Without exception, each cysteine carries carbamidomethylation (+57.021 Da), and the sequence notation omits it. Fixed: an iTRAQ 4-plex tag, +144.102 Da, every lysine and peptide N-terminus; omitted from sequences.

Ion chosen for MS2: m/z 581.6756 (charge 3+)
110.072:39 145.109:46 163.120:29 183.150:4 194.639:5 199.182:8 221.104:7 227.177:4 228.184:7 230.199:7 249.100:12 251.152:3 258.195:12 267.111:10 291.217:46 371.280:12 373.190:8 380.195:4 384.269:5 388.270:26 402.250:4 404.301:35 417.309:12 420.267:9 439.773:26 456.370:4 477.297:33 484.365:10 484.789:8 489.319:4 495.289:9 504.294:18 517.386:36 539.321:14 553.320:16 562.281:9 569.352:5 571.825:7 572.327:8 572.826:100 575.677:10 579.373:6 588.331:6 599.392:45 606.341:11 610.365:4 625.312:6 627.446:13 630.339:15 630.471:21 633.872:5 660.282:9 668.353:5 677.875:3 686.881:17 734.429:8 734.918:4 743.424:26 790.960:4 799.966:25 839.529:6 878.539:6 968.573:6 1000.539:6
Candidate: ILLDHEKEWK, 0.99
Modifications: only the fixed ones
Chemical formula: C73[13C]9H131N18[15N]3O20
Intensity explained: 60%
Species: Homo sapiens
Peak assignments:
291.22 → y1 +K
477.30 → y2 +W
606.34 → y3 +E
878.54 → y4 +K
439.77 → y4(2+)
504.29 → y5(2+) +E
572.83 → y6(2+) +H
630.34 → y7(2+) +D
686.88 → y8(2+) +L
743.42 → y9(2+) +L
258.20 → b1 +I
371.28 → b2 +L
484.37 → b3 +L
599.39 → b4 +D
569.35 → b7(2+) +HEK
633.87 → b8(2+) +E
588.33 → y3-H2O
495.29 → y5-H2O(2+)
677.88 → y8-H2O(2+)
230.20 → a1
456.37 → a3
575.68 → precursor-H2O(3+)
199.18 → internal-LL-CO
227.18 → internal-LL
249.10 → internal-HE-H2O
267.11 → internal-HE
402.25 → internal-EK
668.35 → internal-HEKE
110.07 → immonium H
145.11 → tag ion

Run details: Origin (species): Homo sapiens. iTRAQ 4-plex labelled peptides from HCT116 clones, SCX fractionation, reversed-phase LC-MS/MS on LTQ Orbitrap Velos with HCD (and CID) fragmentation. Digested with trypsin. Data were collected on LTQ Orbitrap Velos.